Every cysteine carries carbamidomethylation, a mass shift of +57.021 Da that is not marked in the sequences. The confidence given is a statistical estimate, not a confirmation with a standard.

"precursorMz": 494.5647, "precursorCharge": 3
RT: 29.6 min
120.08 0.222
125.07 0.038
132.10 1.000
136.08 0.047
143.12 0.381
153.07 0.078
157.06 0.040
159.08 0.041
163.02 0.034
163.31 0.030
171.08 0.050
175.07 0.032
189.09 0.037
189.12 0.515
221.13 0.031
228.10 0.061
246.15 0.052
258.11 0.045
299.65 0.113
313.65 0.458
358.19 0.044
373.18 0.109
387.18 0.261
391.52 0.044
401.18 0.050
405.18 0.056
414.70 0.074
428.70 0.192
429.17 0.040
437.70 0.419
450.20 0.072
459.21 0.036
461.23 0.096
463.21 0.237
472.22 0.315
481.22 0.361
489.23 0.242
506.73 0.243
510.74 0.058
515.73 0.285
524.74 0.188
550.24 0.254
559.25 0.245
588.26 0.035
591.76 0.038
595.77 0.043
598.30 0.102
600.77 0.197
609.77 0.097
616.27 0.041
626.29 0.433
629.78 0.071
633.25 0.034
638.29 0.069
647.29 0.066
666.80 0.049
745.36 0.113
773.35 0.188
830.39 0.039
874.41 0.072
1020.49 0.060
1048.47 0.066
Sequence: RSNMHFTSSSTGGL (99%)
PTMs: none
Chemical formula: C60H96N20O22S
Theoretical neutral mass: 1480.6729 Da
Precursor mass error: -0.4 ppm
Bonds covered: 10 of 13
Observed mass: 1480.672 Da
Peptide ends: one end was not made by the enzyme
Peak assignments:
120.08	Imm-F
132.10	y1
157.06	internal-SS-H2O
159.08	internal-TG
171.08	internal-TS-H2O
175.07	internal-SS
189.09	internal-TS
189.12	y2
246.15	y3
313.65	b5^2
358.19	b3
387.18	b6^2
428.70	b7-H2O^2
437.70	b7^2
461.23	a4
472.22	b8-H2O^2
481.22	b8^2
489.23	b4
515.73	b9-H2O^2
524.74	b9^2
559.25	b10-H2O^2
598.30	a5
609.77	b11-H2O^2
626.29	b5
638.29	b12-H2O^2
647.29	b12^2
666.80	b13-H2O^2
745.36	a6
773.35	b6
874.41	b7
1048.47	b9

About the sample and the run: Protein digestion was performed with trypsin. How were the spectra acquired? On Orbitrap Exploris 480, using HCD.